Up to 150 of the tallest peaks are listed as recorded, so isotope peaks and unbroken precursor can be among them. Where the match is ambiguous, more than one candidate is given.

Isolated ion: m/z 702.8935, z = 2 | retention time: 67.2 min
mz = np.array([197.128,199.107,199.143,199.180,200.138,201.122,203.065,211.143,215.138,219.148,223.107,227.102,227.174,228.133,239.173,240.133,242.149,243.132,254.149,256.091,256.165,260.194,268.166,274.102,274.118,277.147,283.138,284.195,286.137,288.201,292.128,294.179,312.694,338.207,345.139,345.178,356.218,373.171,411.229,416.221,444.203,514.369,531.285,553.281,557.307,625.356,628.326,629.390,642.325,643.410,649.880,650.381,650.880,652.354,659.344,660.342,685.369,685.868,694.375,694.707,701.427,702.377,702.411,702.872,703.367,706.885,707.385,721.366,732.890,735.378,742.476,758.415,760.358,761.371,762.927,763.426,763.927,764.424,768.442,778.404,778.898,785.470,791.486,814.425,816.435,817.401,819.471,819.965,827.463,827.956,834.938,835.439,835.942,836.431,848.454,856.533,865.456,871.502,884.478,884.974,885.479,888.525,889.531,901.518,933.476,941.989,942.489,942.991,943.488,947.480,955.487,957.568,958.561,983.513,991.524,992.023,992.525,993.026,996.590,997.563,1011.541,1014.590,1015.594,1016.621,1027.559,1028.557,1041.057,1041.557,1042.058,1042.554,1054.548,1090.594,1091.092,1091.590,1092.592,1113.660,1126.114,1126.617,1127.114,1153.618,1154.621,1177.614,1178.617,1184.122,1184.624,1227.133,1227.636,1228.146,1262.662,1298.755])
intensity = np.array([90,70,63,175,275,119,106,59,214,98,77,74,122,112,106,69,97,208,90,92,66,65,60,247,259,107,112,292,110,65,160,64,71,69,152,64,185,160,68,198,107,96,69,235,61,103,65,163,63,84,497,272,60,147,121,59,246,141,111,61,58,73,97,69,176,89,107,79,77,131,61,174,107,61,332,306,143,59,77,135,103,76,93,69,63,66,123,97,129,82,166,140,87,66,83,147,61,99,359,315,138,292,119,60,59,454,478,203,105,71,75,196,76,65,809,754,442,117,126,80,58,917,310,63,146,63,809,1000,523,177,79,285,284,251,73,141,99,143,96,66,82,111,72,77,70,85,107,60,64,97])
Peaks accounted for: 274.118 [b_3-H2O]; 288.201 [y_2]; 292.128 [b_3]; 514.369 [y_4]; 629.390 [y_5]; 694.375 [p-NH3^2+]; 742.476 [y_6]; 957.568 [y_8]; 997.563 [y_9-NH3]; 1014.590 [y_9]; 1015.594 [y_9 isotope]; 1113.660 [y_10]
Likeliest peptide: GSFVGTNLDLILR (confidence 99%)
Error: -3.4 ppm | Matched intensity: 11% | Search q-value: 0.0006 | Protein: Isochorismatase-like domain-containing protein (PTTT1_LOCUS46087, A0A8J9TCG9) | Residues the ladder does not order: G1-F3, T6-N7, L12-R13

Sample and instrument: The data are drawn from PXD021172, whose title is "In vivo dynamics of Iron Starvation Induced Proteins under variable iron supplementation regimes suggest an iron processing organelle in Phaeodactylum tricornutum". The sample was sourced from Phaeodactylum tricornutum. Conditions of this sample: material: cells. Digest: trypsin. Source instrument: Q Exactive Plus.